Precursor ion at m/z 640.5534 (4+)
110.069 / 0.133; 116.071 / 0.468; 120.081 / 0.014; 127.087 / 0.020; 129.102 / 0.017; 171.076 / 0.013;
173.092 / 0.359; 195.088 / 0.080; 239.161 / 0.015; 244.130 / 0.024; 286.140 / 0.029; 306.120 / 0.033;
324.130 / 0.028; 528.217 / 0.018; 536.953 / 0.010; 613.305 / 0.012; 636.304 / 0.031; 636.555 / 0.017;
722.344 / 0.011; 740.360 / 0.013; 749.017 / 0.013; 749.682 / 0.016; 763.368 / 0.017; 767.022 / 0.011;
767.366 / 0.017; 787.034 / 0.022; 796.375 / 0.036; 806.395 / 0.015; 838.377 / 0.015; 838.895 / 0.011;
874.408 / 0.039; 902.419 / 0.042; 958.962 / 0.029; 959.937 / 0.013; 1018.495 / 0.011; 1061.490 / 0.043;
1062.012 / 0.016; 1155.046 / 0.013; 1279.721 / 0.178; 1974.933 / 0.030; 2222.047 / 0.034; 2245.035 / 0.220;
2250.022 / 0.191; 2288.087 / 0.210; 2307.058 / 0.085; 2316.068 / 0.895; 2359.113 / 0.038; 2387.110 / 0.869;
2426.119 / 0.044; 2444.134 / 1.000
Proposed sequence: KDVSEYSC[+57.0215]RELHFTRYVTDGP
Chance of being right: 0.60
Competing matches: -
Measured neutral mass: 2558.184 Da
What each peak is: 116.071 -> y1 | 120.081 -> imm. F | 173.092 -> y2 | 244.130 -> b2 | 636.304 -> parent-NH3++++ | 636.555 -> parent-NH3++++ 13C | 722.344 -> b6 | 796.375 -> b19+++ | 2316.068 -> y19 | 2359.113 -> a19 | 2387.110 -> b19 | 2426.119 -> b20-H2O | 2444.134 -> b20

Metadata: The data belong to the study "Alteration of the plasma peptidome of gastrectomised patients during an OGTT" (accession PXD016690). Sample: Homo sapiens. Conditions of this sample: material: blood plasma; extract: acetonitrile precipitation and HLB solid-phase extraction (peptides). No protease was used to prepare these peptides. Recorded on Q Exactive.